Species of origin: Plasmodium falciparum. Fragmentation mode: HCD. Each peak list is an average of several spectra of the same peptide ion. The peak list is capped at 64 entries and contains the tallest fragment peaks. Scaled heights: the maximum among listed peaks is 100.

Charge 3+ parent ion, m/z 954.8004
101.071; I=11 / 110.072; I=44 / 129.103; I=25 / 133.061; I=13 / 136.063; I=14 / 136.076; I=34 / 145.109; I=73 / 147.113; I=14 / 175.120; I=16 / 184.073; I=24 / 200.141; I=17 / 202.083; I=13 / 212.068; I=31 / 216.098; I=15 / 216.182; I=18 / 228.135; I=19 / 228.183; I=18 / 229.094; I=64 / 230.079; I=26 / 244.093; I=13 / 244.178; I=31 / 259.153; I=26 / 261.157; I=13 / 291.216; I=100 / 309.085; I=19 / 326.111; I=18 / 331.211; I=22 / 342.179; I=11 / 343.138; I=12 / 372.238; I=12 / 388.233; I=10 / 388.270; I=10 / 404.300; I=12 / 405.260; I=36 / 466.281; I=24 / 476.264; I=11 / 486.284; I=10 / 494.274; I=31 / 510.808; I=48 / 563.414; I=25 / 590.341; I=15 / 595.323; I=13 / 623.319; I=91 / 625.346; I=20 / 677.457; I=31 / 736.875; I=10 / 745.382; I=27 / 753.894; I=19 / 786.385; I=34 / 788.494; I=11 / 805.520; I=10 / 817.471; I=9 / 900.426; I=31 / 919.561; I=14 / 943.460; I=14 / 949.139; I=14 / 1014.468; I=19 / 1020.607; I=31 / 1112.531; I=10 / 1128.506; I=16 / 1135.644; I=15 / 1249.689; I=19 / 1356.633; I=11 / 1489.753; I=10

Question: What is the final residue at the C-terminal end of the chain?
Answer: Lysine, i.e. K.

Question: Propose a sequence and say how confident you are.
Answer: [+144.1021]-VSYEYNNNLDQENDTNQNK[+144.1021]K[+144.1021] (prob. 0.99)

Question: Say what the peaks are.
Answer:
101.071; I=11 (imm Q) / 110.072; I=44 (?) / 129.103; I=25 (?) / 133.061; I=13 (?) / 136.063; I=14 (?) / 136.076; I=34 (imm Y) / 145.109; I=73 (whole tag) / 147.113; I=14 (?) / 175.120; I=16 (?) / 184.073; I=24 (?) / 200.141; I=17 (NL-CO internal) / 202.083; I=13 (ND-CO internal) / 212.068; I=31 (?) / 216.098; I=15 (TN internal) / 216.182; I=18 (a1) / 228.135; I=19 (NL internal) / 228.183; I=18 (?) / 229.094; I=64 (NN internal) / 230.079; I=26 (ND internal) / 244.093; I=13 (DQ internal) / 244.178; I=31 (b1) / 259.153; I=26 (?) / 261.157; I=13 (?) / 291.216; I=100 (y1) / 309.085; I=19 (?) / 326.111; I=18 (?) / 331.211; I=22 (b2) / 342.179; I=11 (NNL internal) / 343.138; I=12 (NNN internal) / 372.238; I=12 (?) / 388.233; I=10 (?) / 388.270; I=10 (?) / 404.300; I=12 (?) / 405.260; I=36 (?) / 466.281; I=24 (a3) / 476.264; I=11 (b3-H2O) / 486.284; I=10 (?) / 494.274; I=31 (b3) / 510.808; I=48 (y6++) / 563.414; I=25 (y2) / 590.341; I=15 (?) / 595.323; I=13 (a4) / 623.319; I=91 (b4) / 625.346; I=20 (y8++) / 677.457; I=31 (y3) / 736.875; I=10 (?) / 745.382; I=27 (y10-NH3++) / 753.894; I=19 (y10++) / 786.385; I=34 (b5) / 788.494; I=11 (y4-NH3) / 805.520; I=10 (y4) / 817.471; I=9 (?) / 900.426; I=31 (b6) / 919.561; I=14 (y5) / 943.460; I=14 (?) / 949.139; I=14 (?) / 1014.468; I=19 (b7) / 1020.607; I=31 (y6) / 1112.531; I=10 (?) / 1128.506; I=16 (b8) / 1135.644; I=15 (y7) / 1249.689; I=19 (y8) / 1356.633; I=11 (b10) / 1489.753; I=10 (y10-NH3)